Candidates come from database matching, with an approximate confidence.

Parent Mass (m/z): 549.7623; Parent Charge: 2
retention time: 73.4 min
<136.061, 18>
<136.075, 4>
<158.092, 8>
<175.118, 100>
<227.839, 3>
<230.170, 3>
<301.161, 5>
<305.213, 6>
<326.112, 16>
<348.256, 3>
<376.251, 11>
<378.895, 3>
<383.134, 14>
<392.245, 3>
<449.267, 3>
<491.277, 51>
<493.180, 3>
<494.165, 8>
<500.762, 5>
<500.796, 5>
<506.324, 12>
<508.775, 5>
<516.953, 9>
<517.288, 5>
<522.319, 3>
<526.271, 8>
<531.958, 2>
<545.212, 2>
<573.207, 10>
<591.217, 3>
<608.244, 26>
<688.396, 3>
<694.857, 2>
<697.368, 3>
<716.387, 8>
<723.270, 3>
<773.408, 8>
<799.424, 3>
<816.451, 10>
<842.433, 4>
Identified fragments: 158.09 is y1-NH3, 175.12 is y1, 305.21 is tag ion, 326.11 is y2, 348.26 is a1, 376.25 is b1, 383.13 is y3, 491.28 is b2, 493.18 is y4-H2O, 494.17 is y4-NH3, 591.22 is y5-NH3, 608.24 is y5, 688.40 is a4, 716.39 is b4, 723.27 is y6, 773.41 is b5
Suggested sequence: [+304.2071]-ADPQGC[+47.9847]R [probable, 90%]
Modifications: a TMTpro tag on the N-terminus and trioxidation on C6
Bonds covered: 5 of 6
Neutral mass: 1097.510 Da

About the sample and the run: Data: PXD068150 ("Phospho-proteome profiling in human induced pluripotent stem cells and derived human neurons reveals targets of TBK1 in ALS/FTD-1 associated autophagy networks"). organism=Homo sapiens. Experimental condition: method: TMTpro 18-plex, Orbitrap HCD MS2. Cleaved with trypsin. Peptide fragmentation: HCD.